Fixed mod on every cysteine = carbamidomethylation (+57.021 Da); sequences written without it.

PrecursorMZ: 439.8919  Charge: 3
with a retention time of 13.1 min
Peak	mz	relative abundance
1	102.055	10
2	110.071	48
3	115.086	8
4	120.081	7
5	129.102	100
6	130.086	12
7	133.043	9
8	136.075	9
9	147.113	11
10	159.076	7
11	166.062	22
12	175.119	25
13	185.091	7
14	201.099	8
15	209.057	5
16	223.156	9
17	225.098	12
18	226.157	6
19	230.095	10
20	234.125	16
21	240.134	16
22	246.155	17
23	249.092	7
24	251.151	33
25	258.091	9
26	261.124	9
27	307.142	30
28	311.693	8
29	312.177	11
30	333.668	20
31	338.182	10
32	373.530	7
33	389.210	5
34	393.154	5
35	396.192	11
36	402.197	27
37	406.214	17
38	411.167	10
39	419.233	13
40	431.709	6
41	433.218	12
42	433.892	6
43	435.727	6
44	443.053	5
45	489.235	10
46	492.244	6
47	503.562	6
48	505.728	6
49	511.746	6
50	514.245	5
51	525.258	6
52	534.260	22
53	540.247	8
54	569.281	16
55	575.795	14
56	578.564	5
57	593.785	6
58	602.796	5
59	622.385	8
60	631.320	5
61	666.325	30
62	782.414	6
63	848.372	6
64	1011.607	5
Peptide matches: {"IHSGEKPYVCK": "high"}
Modified residues: only the fixed ones | Chemical formula: C58H92N16O17S | Calculated mass: 1316.6547 Da
Fragment assignments: y1-18 = 129.102, imm(H) = 110.071, b2 = 251.151, y2 = 307.142, y5 = 666.325, y10^3 = 402.197, y9^2 = 534.260, y5^2 = 333.668, y3 = 406.214, y4 = 569.281, y1-17 = 130.086, y1 = 147.113, b3 = 338.182, imm(E) = 102.055, a2 = 223.156, imm(Y) = 136.075, imm(C(cam)) = 133.043, y9-18^2 = 525.258, y10-18^2 = 593.785, parent-18^3 = 433.892, y10^2 = 602.796

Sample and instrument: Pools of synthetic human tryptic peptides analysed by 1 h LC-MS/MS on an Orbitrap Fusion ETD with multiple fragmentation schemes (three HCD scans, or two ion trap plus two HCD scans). Experimental condition: run type: standard. Method used for fragmentation: HCD. Material: synthetic peptides.